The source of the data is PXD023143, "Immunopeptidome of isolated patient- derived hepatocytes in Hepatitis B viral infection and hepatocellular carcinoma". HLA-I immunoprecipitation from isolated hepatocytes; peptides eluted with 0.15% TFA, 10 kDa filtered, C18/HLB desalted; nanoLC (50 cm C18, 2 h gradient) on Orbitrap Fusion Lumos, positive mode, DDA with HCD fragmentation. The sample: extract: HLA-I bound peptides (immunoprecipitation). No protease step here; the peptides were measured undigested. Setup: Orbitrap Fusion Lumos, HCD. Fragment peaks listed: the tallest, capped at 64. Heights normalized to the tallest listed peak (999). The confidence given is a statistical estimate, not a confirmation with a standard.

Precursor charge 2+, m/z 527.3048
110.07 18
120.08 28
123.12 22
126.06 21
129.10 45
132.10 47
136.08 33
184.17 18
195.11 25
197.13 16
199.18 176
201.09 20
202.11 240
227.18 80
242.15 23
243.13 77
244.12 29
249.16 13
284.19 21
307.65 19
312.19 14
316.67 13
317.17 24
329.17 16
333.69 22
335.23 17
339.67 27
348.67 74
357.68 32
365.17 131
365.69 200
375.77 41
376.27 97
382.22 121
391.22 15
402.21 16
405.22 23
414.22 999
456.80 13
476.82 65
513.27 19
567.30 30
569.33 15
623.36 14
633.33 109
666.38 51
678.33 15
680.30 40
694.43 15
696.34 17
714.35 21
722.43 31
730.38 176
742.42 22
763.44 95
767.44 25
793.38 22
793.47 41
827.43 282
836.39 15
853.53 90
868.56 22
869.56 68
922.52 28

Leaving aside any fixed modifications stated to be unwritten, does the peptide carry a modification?
Yes, it has oxidation on M6.

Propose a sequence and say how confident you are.
- LLPPPM[+15.9949]KEL: 99%

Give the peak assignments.
132.10,y1
195.11,internal PP
199.18,a2
227.18,b2
243.13,y2-H2O
317.17,y5++
333.69,y6-CH4SO++
365.69,y6++
382.22,y7-CH4SO++
405.22,y7-H2O++
414.22,y7++
567.30,internal PPPM[+15.9949]K
569.33,y5-CH4SO
633.33,y5
666.38,y6-CH4SO
696.34,internal PPPM[+15.9949]KE
730.38,y6
763.44,y7-CH4SO
793.47,b7
827.43,y7